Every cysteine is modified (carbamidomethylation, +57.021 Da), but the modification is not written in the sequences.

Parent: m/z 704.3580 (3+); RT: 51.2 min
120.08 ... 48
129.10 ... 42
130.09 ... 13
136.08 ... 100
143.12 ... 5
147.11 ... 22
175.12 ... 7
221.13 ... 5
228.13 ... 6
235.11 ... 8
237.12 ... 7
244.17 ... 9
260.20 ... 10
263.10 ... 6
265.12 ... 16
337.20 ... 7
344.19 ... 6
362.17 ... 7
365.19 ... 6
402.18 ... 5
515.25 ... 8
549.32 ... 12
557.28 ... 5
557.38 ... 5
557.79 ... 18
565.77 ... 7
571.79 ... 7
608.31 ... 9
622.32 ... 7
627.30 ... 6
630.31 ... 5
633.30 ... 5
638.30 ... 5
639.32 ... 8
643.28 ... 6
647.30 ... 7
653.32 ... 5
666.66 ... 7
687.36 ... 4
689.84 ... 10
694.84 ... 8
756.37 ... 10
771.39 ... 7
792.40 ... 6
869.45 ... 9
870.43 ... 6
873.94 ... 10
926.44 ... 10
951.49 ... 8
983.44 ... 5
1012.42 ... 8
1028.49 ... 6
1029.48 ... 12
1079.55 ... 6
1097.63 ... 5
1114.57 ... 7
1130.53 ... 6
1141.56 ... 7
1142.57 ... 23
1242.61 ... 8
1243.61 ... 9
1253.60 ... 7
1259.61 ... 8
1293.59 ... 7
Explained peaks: y_1-H2O 129.10, y_1-NH3 130.09, Imm-Y 136.08, a_2 143.12, y_1 147.11, b_3 228.13, y_2 260.20, a_4 337.20, b_4 365.19, b_10-H2O(2+) 571.79, b_6 643.28, b_11-H2O(2+) 653.32, y_16(3+) 666.66, b_7 756.37, y_12(2+) 792.40, b_8 869.45, y_13(2+) 873.94, b_15(2+) 926.44, y_7 951.49, y_8 1079.55, b_10-H2O 1142.57, y_9 1242.61, y_9 iso1 1243.61
Rank 1: LGGHYDLLYQYNREEIK (prob. 99%)
Mods: none
Molecular formula: C96H143N25O29
Calculated monoisotopic mass: 2110.0484 Da
Error: +1.8 ppm
Matched intensity: 49%
Bond coverage: 11 of 16
From protein: Complement component 6, duplicate 2 (LOC127370008, A0A8C4NZE6)

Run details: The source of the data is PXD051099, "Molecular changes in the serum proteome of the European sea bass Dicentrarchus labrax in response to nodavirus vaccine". Species: Dicentrarchus labrax. Sample conditions: material: blood serum. The peptides result from digestion with trypsin. Spectra from Orbitrap Exploris 480.